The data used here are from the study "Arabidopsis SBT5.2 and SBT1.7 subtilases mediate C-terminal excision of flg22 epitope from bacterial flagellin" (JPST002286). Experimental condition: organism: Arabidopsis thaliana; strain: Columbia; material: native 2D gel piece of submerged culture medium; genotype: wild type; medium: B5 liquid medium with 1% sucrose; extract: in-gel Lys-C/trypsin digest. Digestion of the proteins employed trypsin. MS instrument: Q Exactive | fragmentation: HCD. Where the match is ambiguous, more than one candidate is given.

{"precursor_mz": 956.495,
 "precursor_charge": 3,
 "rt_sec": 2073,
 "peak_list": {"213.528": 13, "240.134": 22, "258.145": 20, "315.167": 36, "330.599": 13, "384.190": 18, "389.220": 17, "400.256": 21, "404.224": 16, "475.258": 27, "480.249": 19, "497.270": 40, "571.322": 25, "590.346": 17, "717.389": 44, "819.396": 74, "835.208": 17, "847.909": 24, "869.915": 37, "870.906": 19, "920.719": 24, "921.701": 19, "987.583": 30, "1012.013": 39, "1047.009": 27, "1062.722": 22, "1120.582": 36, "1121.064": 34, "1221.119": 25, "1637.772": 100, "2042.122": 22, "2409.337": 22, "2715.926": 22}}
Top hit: GSIGLSIFALGLTPYTNSKDDEIATQR
Est. probability: 0.90
Modified residues: none | Monoisotopic mass: 2866.4713 Da | Intensity explained: 55% | Backbone bonds with an ion: 9 of 26 | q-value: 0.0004 | Precursor neutral mass: 2866.463 Da | Residues the ladder does not order: G1-I3, L5-I7, A9-L12, P14-D21, E22-I23, T25-R27
Peak labels: 240.134: b3-H2O, 258.145: b3, 315.167: b4, 389.220: int. FALG, 404.224: y3, 475.258: y4, 497.270: b6-H2O, 571.322: y5-NH3, 717.389: y6, 819.396: y14++, 869.915: y15++, 1047.009: y19++, 1120.582: y20++, 1637.772: y14